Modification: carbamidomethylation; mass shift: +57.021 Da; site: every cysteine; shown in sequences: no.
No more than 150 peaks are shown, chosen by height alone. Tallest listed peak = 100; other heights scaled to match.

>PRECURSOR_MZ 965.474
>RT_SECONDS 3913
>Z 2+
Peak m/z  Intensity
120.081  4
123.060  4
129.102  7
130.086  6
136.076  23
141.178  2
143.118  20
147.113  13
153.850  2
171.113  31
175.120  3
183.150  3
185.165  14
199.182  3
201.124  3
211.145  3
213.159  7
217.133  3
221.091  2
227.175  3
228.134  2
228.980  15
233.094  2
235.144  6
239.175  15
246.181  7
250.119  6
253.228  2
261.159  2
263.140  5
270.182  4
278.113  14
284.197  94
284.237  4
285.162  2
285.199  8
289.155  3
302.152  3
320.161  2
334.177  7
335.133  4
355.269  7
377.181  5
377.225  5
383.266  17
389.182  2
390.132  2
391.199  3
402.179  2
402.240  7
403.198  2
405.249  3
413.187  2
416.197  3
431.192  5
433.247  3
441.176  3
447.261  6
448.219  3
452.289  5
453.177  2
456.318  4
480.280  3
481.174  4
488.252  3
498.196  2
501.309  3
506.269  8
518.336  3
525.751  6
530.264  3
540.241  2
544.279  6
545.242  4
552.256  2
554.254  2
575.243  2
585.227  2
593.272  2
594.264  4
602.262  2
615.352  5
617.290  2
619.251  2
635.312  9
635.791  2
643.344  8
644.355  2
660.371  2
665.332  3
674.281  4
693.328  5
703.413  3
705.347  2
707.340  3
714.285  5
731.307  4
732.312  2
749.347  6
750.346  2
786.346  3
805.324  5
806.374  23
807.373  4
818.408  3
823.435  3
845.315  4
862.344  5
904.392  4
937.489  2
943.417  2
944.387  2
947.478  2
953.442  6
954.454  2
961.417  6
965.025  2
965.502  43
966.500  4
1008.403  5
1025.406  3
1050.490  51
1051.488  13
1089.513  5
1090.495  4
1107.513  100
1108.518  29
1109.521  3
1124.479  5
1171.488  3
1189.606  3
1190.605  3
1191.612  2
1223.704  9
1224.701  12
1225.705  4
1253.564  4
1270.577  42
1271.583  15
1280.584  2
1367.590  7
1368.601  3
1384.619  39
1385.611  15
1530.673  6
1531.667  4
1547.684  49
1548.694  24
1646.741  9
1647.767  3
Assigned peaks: y1 = 147.113, y2 = 246.181, y3 = 377.225, y4 = 506.269, y5 = 635.312, y6 = 749.347, y7 = 806.374, y8 = 953.442, y9 = 1050.490, y9²⁺ = 525.751, y10 = 1107.513, y11 = 1270.577, y11²⁺ = 635.791, y12 = 1384.619, y13 = 1547.684, y14 = 1646.741, b2 = 171.113, b3 = 284.197, b4 = 383.266, b6 = 660.371, b7 = 823.435, y1-H2O = 129.102, y1-NH3 = 130.086, y4-H2O = 488.252, y10-H2O = 1089.513, y10-NH3 = 1090.495, y12-NH3 = 1367.590, b6-NH3 = 643.344, a2 = 143.118, a4 = 355.269, internal LV-CO = 185.165, internal IL-CO = 199.182, internal LV = 213.159, internal YG = 221.091, internal IL = 227.175, internal VY-CO = 235.144, internal YN-CO = 250.119, internal VY = 263.140, internal YN = 278.113, internal GPF = 302.152, internal NYG = 335.133, internal VYN = 377.181, internal EEM = 390.132, internal YNY = 441.176, internal YNYG = 498.196, internal PFGNEE = 674.281, imm. F = 120.081, imm. Y = 136.076, b3 isotope = 285.199, y6 isotope = 750.346, y7 isotope = 807.373, y9 isotope = 1051.488, y10 isotope = 1108.518, y10 2nd isotope = 1109.521, y11 isotope = 1271.583, y12-NH3 isotope = 1368.601, y12 isotope = 1385.611, y13 isotope = 1548.694
Possible peptides:
1) GILVYNYGPFGNEEMVK - 0.99
Mods: none; Calculated mass: 1928.9342 Da; Bond coverage: 15 of 16; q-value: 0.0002; Residues whose order the peaks leave open: G1-I2

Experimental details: Sample conditions: organism: Metallosphaera javensis and Candidatus Micrarchaeota ARM-1; material: whole cells; treatment: co-culture with symbiont ARM-1. Enzyme: trypsin. The instrument was Orbitrap Exploris 480, and the fragmentation method was HCD.